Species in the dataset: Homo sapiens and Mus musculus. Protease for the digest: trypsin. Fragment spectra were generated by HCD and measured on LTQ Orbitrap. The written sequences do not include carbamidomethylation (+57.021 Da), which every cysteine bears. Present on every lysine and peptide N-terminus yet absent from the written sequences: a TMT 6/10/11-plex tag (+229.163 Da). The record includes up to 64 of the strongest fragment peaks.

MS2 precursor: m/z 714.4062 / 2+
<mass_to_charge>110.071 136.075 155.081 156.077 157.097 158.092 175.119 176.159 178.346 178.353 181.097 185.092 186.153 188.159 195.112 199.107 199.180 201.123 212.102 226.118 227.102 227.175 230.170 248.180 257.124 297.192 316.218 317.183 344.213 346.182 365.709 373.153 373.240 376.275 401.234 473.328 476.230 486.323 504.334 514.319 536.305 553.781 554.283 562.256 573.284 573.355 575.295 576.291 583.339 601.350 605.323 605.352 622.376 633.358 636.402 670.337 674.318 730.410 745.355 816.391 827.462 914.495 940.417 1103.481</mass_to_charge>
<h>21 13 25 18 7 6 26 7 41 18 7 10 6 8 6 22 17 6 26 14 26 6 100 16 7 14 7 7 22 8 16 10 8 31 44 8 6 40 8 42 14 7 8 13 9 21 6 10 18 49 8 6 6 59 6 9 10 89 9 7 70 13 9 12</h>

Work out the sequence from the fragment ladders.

Neutral precursor mass: 1426.798 Da, from m/z 714.4062 at charge 2+.

With water plus a proton (19.018) as the starting point, the y ladder from the C-terminus reads:
y1 376.275: +357.257 = K(+229.16)
y2 536.305: +160.030 = C(+57.02)
y3 633.358: +97.053 = P
y4 730.410: +97.052 = P
y5 827.462: +97.052 = P
y6 914.495: +87.033 = S
Interval from the last y ion to the full peptide (MH+): 513.31 = a gap (could be F + H, or Q + R, after taking off the terminal +229.16, in either order)

The b-ion series, read from the N-terminus, with a start of 1.007 (one proton):
b1 344.213: +343.206 = N with the terminal +229.16
b2 401.234: +57.021 = G
b3 514.319: +113.085 = L/I
b4 601.350: +87.031 = S

The assignment is NGLSPPPCK, and calculation gives its mass as 1426.801 Da. Telling L from I takes more than these masses.

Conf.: firm
Labelled peaks:
- 230.170: intact tag
- 730.410: y4
- 827.462: y5
- 633.358: y3
- 601.350: b4
- 401.234: b2
- 514.319: b3
- 486.323: a3
- 376.275: y1
- 344.213: b1
- 573.355: a4
- 583.339: b4-18
- 365.709: y4^2
- 536.305: y2
- 914.495: y6
- 185.092: internal SP
- 373.240: a2
- 157.097: internal SP-28
- 316.218: a1
- 195.112: internal PP
- 201.123: internal LS